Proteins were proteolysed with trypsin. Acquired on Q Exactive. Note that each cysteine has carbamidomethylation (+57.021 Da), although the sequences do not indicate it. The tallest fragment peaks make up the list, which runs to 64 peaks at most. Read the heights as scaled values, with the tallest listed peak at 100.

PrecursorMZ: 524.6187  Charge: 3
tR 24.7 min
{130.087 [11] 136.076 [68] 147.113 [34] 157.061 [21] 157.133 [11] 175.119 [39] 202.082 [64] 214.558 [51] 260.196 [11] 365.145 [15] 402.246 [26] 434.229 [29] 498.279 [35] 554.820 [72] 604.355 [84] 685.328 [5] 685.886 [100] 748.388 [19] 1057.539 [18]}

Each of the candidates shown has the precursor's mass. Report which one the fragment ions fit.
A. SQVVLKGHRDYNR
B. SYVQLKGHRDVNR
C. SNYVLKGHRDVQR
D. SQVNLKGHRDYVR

Answer: C
For the b and y ions, the match counts are 1 for A, 1 for B, 9 for C and 1 for D.

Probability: 99%
Annotated peaks:
  136.076 immonium Y
  175.119 y1
  202.082 b2
  365.145 b3
  402.246 y3
  434.229 y7^2+
  498.279 y8^2+
  554.820 y9^2+
  604.355 y10^2+
  685.886 y11^2+